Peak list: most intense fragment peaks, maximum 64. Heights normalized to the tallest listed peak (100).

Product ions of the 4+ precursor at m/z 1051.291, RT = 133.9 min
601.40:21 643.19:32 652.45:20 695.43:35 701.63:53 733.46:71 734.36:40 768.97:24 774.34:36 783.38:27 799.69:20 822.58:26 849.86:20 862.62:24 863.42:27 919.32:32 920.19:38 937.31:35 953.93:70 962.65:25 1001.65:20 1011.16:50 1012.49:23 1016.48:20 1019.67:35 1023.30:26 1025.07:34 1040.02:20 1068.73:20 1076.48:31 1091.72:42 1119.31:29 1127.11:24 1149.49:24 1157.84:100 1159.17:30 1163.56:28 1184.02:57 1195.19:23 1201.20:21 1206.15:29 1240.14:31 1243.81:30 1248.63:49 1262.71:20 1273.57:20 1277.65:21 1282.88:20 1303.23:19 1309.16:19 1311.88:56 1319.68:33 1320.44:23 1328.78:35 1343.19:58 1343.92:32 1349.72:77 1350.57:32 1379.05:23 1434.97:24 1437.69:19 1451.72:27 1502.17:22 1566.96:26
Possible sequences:
1. (+229.16)-EDIQK(+229.16)ETVYC(+57.02)LNDDDETEVLK(+229.16)EDIIQGFR - 99%
PTMs: a TMT 6/10/11-plex tag on the N-terminus, a TMT 6/10/11-plex tag on K5, carbamidomethylation on C10 and a TMT 6/10/11-plex tag on K21 | Formula: C174[13C]12H296N41[15N]3O63S | Explained intensity: 28% | Bond coverage: 13 of 28
Assignments: y6 = 733.46; y14²⁺ = 953.93; b8²⁺ = 701.63; y15²⁺ = 1011.16; b14²⁺ = 1091.72; y6+i = 734.36; b18²⁺ = 1328.78; y20²⁺ = 1319.68; y27³⁺ = 1243.81; y26³⁺ = 1206.15; y25³⁺ = 1163.56; b20²⁺ = 1434.97; b15²⁺ = 1149.49; b24³⁺ = 1195.19; b6²⁺ = 601.40; y16²⁺ = 1068.73

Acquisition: The sample was prepared from Homo sapiens. Experimental condition: fraction: 18. The sample was digested using trypsin. Tandem mass spectra were obtained on Orbitrap Fusion Lumos by means of CID fragmentation. Expect fragment mass errors of up to 0.5 m/z.